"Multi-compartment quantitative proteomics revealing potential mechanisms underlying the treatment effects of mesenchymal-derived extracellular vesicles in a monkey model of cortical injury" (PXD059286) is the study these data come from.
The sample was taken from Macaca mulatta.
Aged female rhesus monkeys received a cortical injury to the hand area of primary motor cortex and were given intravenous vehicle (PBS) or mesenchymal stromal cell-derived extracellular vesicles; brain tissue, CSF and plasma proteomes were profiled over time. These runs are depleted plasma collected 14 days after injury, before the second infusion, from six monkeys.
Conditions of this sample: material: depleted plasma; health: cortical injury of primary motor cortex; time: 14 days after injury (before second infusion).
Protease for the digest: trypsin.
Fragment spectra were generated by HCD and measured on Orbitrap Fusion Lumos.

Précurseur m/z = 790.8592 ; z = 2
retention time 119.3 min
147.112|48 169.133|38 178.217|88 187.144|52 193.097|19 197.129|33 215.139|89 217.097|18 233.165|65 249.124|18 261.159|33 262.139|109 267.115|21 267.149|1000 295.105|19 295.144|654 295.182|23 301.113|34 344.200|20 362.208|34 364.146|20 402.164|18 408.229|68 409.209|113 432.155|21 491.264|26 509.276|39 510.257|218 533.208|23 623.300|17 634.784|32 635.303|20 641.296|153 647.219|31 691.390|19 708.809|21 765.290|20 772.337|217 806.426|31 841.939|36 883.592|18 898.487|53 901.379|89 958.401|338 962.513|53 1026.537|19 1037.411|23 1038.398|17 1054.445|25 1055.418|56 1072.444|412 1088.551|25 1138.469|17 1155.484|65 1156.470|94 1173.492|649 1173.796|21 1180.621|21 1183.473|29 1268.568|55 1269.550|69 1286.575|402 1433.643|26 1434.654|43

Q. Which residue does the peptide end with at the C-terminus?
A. It is lysine (K).

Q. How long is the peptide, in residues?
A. It has 13 residues.

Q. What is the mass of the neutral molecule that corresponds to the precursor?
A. It comes to 1579.704 Da, via (m/z − 1.00728) × 2.

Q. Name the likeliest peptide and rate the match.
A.
- FFLTNGEMMTFDK, high

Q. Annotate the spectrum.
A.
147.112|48 [y1] 169.133|38 [unknown] 178.217|88 [unknown] 187.144|52 [int LT-CO] 193.097|19 [unknown] 197.129|33 [int LT-H2O] 215.139|89 [int LT] 217.097|18 [unknown] 233.165|65 [int FL-CO] 249.124|18 [int TF] 261.159|33 [int FL] 262.139|109 [y2] 267.115|21 [unknown] 267.149|1000 [a2] 295.105|19 [unknown] 295.144|654 [b2] 295.182|23 [unknown] 301.113|34 [int NGE] 344.200|20 [int FLT-H2O] 362.208|34 [int FLT] 364.146|20 [unknown] 402.164|18 [int TNGE] 408.229|68 [b3] 409.209|113 [y3] 432.155|21 [int NGEM] 491.264|26 [b4-H2O] 509.276|39 [b4] 510.257|218 [y4] 533.208|23 [unknown] 623.300|17 [unknown] 634.784|32 [y11-H2O 2+] 635.303|20 [unknown] 641.296|153 [y5] 647.219|31 [unknown] 691.390|19 [unknown] 708.809|21 [y12-NH3 2+] 765.290|20 [unknown] 772.337|217 [y6] 806.426|31 [unknown] 841.939|36 [unknown] 883.592|18 [unknown] 898.487|53 [unknown] 901.379|89 [y7] 958.401|338 [y8] 962.513|53 [unknown] 1026.537|19 [unknown] 1037.411|23 [unknown] 1038.398|17 [unknown] 1054.445|25 [b9-NH3] 1055.418|56 [y9-NH3] 1072.444|412 [y9] 1088.551|25 [unknown] 1138.469|17 [unknown] 1155.484|65 [b10-NH3] 1156.470|94 [y10-NH3] 1173.492|649 [y10] 1173.796|21 [unknown] 1180.621|21 [unknown] 1183.473|29 [unknown] 1268.568|55 [y11-H2O] 1269.550|69 [y11-NH3] 1286.575|402 [y11] 1433.643|26 [y12] 1434.654|43 [y12 iso1]